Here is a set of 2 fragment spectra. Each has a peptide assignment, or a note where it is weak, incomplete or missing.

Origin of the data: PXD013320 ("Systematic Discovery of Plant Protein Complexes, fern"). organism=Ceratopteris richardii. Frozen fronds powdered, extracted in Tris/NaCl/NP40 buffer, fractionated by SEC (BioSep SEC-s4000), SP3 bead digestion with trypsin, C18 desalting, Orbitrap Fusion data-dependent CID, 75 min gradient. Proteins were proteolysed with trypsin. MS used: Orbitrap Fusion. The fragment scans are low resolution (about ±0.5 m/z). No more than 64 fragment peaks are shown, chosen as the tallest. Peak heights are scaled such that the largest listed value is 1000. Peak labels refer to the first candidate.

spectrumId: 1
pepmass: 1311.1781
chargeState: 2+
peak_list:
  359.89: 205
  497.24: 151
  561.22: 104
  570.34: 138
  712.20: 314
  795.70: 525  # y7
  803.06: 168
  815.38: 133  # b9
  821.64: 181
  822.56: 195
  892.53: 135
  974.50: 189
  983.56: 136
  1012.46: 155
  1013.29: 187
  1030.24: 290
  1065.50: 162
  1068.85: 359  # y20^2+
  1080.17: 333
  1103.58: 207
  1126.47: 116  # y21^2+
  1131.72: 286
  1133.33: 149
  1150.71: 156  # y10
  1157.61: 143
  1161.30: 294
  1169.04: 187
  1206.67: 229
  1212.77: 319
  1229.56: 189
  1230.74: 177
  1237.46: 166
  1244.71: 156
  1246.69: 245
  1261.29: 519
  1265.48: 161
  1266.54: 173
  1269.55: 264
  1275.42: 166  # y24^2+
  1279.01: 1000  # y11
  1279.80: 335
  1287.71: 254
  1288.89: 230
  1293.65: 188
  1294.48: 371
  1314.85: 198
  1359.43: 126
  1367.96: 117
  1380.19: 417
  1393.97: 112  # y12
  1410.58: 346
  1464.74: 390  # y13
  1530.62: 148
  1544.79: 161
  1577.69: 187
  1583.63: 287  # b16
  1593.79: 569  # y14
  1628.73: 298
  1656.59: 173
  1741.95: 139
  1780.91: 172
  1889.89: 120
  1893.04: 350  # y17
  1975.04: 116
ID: AQGLDVGSSLVEADKLELATSLM(+15.99)EK via the M+1 peak, near certain
Molecular formula: C111H190N28O42S | Calculated monoisotopic mass: 2619.3313 Da | Source protein: Phosphoglycerate kinase (KP509_10G078900, A0A8T2TYZ2) | Organism: Ceratopteris richardii

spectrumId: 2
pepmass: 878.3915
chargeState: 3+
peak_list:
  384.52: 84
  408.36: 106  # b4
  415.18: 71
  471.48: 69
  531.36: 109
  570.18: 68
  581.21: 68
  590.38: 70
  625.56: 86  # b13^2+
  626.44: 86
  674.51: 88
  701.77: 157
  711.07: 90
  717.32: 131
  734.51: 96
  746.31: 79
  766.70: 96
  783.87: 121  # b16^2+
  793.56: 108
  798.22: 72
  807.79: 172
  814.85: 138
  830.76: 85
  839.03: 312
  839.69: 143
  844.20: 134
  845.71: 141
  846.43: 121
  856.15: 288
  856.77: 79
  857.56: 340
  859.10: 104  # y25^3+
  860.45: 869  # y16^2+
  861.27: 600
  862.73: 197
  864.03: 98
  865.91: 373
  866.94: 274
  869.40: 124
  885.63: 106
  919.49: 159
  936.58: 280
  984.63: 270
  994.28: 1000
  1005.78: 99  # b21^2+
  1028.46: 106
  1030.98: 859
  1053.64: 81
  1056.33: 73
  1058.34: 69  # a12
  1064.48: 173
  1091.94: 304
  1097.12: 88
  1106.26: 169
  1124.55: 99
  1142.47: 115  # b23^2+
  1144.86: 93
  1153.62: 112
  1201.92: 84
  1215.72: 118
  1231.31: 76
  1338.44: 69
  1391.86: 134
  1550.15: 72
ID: GRHGSGSGQ(+0.98)SSSYGPYRSGSGWSSSR via the M+1 peak, long shot / M(+15.99)TVLHEENGDKQEEEEEGKEEK, long shot